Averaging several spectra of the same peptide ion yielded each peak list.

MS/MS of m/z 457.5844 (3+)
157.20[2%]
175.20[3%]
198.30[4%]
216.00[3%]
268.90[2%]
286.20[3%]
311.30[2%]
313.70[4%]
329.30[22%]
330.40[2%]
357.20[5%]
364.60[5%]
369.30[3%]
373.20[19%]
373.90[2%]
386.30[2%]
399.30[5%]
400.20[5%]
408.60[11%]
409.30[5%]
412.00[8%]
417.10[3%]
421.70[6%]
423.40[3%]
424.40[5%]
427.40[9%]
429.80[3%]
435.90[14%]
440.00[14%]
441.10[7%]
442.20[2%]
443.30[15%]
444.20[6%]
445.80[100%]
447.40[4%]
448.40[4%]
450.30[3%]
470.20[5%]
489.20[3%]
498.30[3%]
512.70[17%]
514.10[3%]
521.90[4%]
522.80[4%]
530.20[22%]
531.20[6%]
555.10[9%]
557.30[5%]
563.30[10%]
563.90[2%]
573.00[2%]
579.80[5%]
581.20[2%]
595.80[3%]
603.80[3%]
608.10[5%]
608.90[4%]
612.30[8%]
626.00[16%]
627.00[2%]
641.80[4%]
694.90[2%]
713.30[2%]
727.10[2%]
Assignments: y1 at 175.20, y4 at 443.30, y5 at 530.20, y7++ at 373.20, y8++ at 408.60, b5 at 555.10, y1-H2O at 157.20, y11-H2O++ at 563.30, y3 or b3 at 329.30, b10-H2O++ or y10-H2O++ at 512.70, y4 isotope at 444.20, y5 isotope at 531.20
Shortlist:
  VQTLLASQSNPGR (prob. 99%)
Monoisotopic mass: 1369.7314 Da
Explained intensity: 31%
Species: Escherichia coli

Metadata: Derived from Escherichia coli. Fragment ions were generated by CID. Fragment tolerance: 0.5 m/z.